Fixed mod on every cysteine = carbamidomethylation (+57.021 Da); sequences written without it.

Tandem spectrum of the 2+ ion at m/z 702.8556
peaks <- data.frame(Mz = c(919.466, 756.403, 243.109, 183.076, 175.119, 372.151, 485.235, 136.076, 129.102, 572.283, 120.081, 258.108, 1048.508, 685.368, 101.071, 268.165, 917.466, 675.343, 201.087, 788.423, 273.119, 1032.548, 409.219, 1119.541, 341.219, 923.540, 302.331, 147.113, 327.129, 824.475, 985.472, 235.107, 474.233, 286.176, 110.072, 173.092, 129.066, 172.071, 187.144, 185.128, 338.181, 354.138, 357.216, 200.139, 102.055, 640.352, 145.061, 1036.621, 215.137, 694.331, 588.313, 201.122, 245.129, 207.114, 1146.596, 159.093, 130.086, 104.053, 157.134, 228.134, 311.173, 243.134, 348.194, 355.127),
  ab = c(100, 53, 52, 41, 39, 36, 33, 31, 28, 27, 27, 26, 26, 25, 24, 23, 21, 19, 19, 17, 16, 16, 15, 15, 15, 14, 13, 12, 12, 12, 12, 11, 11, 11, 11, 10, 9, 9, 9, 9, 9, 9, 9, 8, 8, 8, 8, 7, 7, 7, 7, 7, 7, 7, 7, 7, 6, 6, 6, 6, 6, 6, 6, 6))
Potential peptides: {"ATLAMELSNALDR": "probable"}
Mods: none
Molecular formula: C58H101N17O21S
Precursor mass error: -8.0 ppm
Intensity explained: 22%
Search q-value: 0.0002
Taxon: Giardia duodenalis
Observed mass: 1403.697 Da
Fragment ions: 102.055 [immonium E] | 104.053 [immonium M] | 173.092 [b2] | 175.119 [y1] | 268.165 [b3-18] | 273.119 [y2-17] | 286.176 [b3] | 357.216 [b4] | 588.313 [y5] | 675.343 [y6] | 788.423 [y7] | 917.466 [y8] | 985.472 [b10-17] | 1048.508 [y9] | 1119.541 [y10]
Probable co-eluting peptide: SGQIEALEDKIVALNTHIR (3+), giving 145.061 [b2] | 640.352 [y5] | 824.475 [y7] | 923.540 [y8] | 1036.621 [y9]

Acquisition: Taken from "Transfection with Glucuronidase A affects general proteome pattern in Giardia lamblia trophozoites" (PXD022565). Organism(s): Giardia duodenalis assemblage B. Recorded for this sample: strain: WBC6; material: trophozoites; genotype: wild type (untransfected); medium: modified TYI-S-33. Proteolytic enzyme: trypsin. Instrument: Q Exactive HF; fragmentation: HCD.